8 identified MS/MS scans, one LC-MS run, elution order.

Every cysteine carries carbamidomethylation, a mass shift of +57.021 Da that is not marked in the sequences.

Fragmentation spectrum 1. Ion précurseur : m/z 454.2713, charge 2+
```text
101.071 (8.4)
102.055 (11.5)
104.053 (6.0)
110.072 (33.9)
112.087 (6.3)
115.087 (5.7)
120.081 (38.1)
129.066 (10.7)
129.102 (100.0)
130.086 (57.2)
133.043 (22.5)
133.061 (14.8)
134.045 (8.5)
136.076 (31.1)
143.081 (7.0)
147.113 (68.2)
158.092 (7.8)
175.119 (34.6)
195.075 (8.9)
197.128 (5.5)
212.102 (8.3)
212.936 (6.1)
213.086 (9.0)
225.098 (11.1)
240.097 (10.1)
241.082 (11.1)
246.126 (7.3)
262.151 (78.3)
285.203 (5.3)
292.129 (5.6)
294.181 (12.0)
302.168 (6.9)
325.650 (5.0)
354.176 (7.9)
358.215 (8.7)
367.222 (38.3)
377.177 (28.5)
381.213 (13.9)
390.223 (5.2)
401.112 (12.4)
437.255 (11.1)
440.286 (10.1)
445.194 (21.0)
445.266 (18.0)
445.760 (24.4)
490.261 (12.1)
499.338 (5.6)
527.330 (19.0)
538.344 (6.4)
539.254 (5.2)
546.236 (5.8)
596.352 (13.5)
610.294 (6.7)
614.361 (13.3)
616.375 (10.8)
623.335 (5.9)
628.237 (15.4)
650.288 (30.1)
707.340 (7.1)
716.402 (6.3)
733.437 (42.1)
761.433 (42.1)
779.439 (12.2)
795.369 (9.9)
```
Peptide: KRLESFK
P(correct): 98%
Explained intensity: 45%; Order not fixed by the main ion series: L3-E4
Fragment assignments: 102.06 imm. E, 112.09 imm. R-NH3, 120.08 imm. F, 129.10 y1-H2O, 130.09 y1-NH3, 147.11 y1, 285.20 b2, 294.18 y2, 381.21 y3, 390.22 y6²⁺, 445.27 p-H2O²⁺, 445.76 p-NH3²⁺, 499.34 a4, 527.33 b4, 596.35 b5-H2O, 614.36 b5, 623.34 y5, 733.44 a6, 761.43 b6, 779.44 y6

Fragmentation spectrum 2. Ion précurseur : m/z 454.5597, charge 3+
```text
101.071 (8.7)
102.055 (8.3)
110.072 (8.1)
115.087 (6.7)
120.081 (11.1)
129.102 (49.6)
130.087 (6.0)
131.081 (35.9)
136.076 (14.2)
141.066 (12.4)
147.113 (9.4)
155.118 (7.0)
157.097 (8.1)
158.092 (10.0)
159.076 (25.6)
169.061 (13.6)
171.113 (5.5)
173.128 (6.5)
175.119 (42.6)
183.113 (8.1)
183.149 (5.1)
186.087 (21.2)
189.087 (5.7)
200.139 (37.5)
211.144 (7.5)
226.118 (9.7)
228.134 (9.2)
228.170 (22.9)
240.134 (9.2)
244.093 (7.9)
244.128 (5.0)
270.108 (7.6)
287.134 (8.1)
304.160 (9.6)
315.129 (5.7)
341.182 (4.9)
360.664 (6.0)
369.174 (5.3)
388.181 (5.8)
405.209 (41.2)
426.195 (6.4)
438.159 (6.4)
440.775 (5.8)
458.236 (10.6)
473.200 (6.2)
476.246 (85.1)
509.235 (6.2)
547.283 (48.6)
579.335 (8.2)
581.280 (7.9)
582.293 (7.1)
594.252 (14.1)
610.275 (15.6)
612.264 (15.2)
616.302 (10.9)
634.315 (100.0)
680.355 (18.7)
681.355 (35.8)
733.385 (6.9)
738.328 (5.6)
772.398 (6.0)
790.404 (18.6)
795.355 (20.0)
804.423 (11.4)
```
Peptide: ANEGTVGVSAATER
P(correct): 99%
Explained intensity: 62%; Order not fixed by the main ion series: A1-N2, G4-T5
Fragment assignments: 102.06 imm. E, 129.10 int VG-CO, 131.08 int GT-CO, 141.07 int GT-H2O, 157.10 int VG, 158.09 a2, 159.08 int GT, 169.06 b2-NH3, 175.12 y1, 186.09 b2, 226.12 int GVS-H2O, 244.09 int NE, 244.13 int GVS, 287.13 a3, 304.16 y2, 315.13 b3, 388.18 y3-NH3, 405.21 y3, 458.24 y4-H2O, 473.20 b5, 476.25 y4, 547.28 y5, 612.26 b7-NH3, 616.30 y6-H2O, 634.32 y6, 733.39 y7, 772.40 y8-H2O, 790.40 y8

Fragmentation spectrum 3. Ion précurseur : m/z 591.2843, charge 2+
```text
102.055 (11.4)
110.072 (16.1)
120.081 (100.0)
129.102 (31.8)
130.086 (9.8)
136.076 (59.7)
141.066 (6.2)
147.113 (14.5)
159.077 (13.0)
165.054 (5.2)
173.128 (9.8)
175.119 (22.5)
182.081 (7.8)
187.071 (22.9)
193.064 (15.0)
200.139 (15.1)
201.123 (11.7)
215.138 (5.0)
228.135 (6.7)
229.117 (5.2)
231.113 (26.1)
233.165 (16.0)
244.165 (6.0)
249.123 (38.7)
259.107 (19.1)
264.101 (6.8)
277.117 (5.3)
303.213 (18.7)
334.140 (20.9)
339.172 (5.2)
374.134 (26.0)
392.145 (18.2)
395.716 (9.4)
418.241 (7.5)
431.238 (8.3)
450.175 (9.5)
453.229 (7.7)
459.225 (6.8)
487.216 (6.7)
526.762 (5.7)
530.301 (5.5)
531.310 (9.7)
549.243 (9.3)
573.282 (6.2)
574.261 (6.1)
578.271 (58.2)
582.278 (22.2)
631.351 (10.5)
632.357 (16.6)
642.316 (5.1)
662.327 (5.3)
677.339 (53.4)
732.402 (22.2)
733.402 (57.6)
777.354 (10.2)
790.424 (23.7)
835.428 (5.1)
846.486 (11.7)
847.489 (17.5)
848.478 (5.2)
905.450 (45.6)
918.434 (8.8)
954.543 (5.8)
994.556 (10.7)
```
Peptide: EFDLVCDRK
P(correct): 99%
Explained intensity: 51%; Order not fixed by the main ion series: none
Fragment assignments: 102.06 a1, 120.08 imm. F, 129.10 y1-H2O, 130.09 y1-NH3, 147.11 y1, 201.12 int DL-CO, 229.12 int DL, 249.12 a2, 259.11 b2-H2O, 277.12 b2, 303.21 y2, 339.17 y5²⁺, 374.13 b3-H2O, 392.15 b3, 395.72 y6²⁺, 418.24 y3, 453.23 y7²⁺, 487.22 b4-H2O, 526.76 y8²⁺, 578.27 y4, 582.28 p-H2O²⁺, 677.34 y5, 790.42 y6, 905.45 y7

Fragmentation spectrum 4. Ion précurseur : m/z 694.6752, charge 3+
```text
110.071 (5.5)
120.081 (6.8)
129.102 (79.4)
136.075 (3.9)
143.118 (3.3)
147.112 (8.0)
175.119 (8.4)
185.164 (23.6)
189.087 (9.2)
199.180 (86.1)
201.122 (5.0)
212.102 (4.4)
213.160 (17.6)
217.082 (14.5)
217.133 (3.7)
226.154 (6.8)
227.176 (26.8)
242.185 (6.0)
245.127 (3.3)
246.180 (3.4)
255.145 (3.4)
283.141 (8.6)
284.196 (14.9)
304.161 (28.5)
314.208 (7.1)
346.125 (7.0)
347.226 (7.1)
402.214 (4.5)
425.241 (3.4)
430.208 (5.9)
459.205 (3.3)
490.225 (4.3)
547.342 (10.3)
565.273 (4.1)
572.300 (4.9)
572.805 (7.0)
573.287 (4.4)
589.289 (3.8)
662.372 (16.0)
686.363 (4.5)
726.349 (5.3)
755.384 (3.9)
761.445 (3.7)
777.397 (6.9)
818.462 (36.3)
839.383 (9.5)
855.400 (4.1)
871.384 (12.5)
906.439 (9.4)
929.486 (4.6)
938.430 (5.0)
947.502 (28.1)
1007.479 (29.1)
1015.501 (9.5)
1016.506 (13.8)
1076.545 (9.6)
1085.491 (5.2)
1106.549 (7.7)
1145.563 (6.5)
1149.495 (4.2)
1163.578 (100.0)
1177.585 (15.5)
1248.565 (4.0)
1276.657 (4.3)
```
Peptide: VLKPGGAFYFM[+15.9949]EHVADER
P(correct): 99%
Explained intensity: 18%; Order not fixed by the main ion series: V1-L2, P4-Y9, F10-M11, A15-D16
Fragment assignments: 110.07 imm. H, 120.08 imm. F, 136.08 imm. Y, 175.12 y1, 185.16 a2, 213.16 b2, 304.16 y2, 490.23 y4, 589.29 y5, 726.35 y6, 839.38 y15-CH4SO²⁺, 855.40 y7, 871.38 y15²⁺, 938.43 y8-CH4SO, 1149.50 y9, 1248.57 y10-CH4SO
Likely also present: LISEEGVDSLTVK (2+), giving 147.11 y1, 227.18 b2, 246.18 y2, 314.21 b3, 347.23 y3, 547.34 y5, 662.37 y6, 761.45 y7, 818.46 y8, 947.50 y9, 1076.55 y10, 1163.58 y11, 1276.66 y12

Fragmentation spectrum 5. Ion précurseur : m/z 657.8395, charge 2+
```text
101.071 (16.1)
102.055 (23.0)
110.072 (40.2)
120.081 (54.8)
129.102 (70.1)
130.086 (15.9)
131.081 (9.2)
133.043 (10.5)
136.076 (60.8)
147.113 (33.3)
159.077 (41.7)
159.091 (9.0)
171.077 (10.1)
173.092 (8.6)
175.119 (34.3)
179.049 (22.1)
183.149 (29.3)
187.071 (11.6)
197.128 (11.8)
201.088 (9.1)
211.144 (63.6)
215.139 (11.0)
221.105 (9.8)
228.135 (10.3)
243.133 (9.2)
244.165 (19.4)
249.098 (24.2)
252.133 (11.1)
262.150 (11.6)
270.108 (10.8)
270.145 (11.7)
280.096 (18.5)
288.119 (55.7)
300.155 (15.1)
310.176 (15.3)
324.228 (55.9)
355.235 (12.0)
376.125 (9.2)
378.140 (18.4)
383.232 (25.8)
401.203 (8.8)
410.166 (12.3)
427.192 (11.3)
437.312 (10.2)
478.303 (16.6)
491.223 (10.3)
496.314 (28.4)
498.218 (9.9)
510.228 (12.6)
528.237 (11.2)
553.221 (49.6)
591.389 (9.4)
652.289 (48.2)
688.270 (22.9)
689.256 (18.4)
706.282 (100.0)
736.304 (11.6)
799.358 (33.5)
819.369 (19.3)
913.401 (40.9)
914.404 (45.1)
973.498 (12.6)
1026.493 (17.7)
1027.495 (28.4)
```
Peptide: ATPLIIPGSANTC
P(correct): 99%
Explained intensity: 28%; Order not fixed by the main ion series: A1-T2, P7-N11
Fragment assignments: 133.04 imm. C(cam), 173.09 b2, 179.05 y1, 252.13 b3-H2O, 270.15 b3, 280.10 y2, 324.23 int PLI, 355.24 a4, 376.13 y3-H2O, 383.23 b4, 427.19 int PGSAN, 437.31 int PLII, 478.30 b5-H2O, 496.31 b5, 591.39 b6-H2O, 688.27 y7-H2O, 689.26 y7-NH3, 706.28 y7, 819.37 y8

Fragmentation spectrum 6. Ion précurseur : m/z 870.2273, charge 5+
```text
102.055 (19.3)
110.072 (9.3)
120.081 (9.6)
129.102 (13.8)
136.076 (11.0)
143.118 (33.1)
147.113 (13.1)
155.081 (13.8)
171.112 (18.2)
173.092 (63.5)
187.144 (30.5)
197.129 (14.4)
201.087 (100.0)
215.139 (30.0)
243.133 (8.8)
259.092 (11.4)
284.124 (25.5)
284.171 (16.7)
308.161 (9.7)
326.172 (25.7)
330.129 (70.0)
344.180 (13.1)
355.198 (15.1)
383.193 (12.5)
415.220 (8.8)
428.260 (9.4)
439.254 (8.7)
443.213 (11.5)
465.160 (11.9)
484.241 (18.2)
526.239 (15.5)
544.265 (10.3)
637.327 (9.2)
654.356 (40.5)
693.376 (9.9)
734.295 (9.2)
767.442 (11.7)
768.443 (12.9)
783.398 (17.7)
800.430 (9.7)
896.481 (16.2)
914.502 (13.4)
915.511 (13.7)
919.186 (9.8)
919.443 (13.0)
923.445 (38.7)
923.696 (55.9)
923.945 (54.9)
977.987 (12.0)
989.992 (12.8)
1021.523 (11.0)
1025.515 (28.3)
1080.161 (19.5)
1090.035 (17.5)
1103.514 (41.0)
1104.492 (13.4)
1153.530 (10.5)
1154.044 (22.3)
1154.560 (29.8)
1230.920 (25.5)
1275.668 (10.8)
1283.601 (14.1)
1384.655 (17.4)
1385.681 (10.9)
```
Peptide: AEEITIPADVTPEKVPTHIVDYSEAEQTEEELQEEIHK
P(correct): 90%
Explained intensity: 59%; Order not fixed by the main ion series: A1-E2, P7-V10, T11-I19, V20-Q27, Q33-I36
Fragment assignments: 102.06 imm. E, 110.07 imm. H, 129.10 y1-H2O, 136.08 imm. Y, 147.11 y1, 173.09 a2, 187.14 int IT-CO, 197.13 int VP, 201.09 b2, 215.14 int IT, 243.13 int EI, 259.09 int EE, 284.12 int PAD, 284.17 y2, 326.17 int EIT-H2O, 330.13 b3, 344.18 int EIT, 355.20 int PEK, 383.19 y6-H2O²⁺, 415.22 a4, 443.21 b4, 484.24 int PADVT, 544.27 b5, 637.33 y5-H2O, 783.40 y6, 896.48 y7, 1021.52 b19²⁺, 1025.52 y8, 1103.51 y28³⁺, 1153.53 y19²⁺, 1154.56 y9, 1230.92 y32³⁺, 1283.60 y10, 1384.66 y11

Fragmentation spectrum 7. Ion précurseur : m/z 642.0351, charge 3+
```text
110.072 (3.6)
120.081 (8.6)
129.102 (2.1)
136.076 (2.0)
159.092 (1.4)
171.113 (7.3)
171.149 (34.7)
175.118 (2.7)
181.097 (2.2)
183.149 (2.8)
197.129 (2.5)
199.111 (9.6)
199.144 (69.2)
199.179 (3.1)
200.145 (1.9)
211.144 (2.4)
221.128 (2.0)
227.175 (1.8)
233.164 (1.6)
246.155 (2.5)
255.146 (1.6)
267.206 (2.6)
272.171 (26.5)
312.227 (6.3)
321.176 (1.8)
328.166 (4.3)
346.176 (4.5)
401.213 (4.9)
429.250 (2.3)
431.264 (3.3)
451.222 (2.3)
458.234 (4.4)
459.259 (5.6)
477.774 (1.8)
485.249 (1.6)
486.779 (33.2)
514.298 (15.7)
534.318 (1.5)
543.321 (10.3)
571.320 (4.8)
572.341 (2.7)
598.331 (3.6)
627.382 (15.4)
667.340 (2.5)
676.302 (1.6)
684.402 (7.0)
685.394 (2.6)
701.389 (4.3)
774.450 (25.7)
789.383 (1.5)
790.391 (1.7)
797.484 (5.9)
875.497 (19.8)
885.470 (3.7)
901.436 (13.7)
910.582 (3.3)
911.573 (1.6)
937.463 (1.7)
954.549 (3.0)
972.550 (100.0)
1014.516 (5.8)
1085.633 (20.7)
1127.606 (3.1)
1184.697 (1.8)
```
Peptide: NRDVLSTDILILIHSSK
P(correct): 90%
Explained intensity: 11%; Order not fixed by the main ion series: N1-V4, S6-D8, S15-K17
Fragment assignments: 110.07 imm. H, 129.10 y1-H2O, 321.18 y3, 451.22 b8²⁺, 458.23 y4, 485.25 b4, 571.32 y5, 598.33 b5, 684.40 y6, 797.48 y7, 901.44 b8, 910.58 y8, 1014.52 b9, 1127.61 b10
Likely also present: VVLPTFILEPR (2+), giving 175.12 y1, 199.14 b2, 272.17 y2, 312.23 b3, 401.21 y3, 514.30 y4, 627.38 y5, 774.45 y6, 875.50 y7, 972.55 y8, 1085.63 y9, 1184.70 y10

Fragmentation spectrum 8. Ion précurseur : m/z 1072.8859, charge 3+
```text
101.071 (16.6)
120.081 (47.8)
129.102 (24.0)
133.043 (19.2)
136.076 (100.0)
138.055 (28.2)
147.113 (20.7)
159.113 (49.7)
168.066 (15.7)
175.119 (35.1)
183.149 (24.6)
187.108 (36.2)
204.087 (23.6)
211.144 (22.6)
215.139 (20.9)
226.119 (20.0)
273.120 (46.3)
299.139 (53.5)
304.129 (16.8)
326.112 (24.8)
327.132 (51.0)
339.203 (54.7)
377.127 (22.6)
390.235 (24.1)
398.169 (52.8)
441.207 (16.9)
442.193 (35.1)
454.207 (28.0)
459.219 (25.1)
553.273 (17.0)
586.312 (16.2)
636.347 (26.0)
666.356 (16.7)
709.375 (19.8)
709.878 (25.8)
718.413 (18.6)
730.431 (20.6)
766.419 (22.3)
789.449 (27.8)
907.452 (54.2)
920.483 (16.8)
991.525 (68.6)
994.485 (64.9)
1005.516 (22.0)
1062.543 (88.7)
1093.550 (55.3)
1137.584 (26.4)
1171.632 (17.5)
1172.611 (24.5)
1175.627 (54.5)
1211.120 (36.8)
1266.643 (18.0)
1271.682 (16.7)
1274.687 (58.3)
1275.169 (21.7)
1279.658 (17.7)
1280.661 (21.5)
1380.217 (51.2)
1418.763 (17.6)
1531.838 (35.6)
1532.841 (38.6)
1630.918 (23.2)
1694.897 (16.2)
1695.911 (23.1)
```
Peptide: SVTGNPLQFSQSLYYGTVVLGSEAGTAVKDK
P(correct): 90%
Explained intensity: 45%; Order not fixed by the main ion series: S1-V2, T3-N5, P6-Y14, G16-V18, S22-E23, G25-V28, K29-D30
Fragment assignments: 101.07 imm. Q, 120.08 imm. F, 129.10 y1-H2O, 136.08 imm. Y, 147.11 y1, 159.11 a2, 187.11 b2, 273.12 int TGN, 339.20 int PLQ, 390.24 y3, 441.21 b5-H2O, 442.19 b5-NH3, 459.22 b5, 718.41 y7, 766.42 y16²⁺, 789.45 y8, 920.48 y18-H2O²⁺, 1005.52 y10, 1062.54 y11, 1175.63 y12, 1274.69 y13, 1531.84 y16, 1532.84 y16 iso1, 1694.90 y17, 1695.91 y17 iso1

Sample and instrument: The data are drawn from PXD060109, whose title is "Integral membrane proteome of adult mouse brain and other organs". Sampled organism(s): Mus musculus. Digestion of the proteins employed trypsin.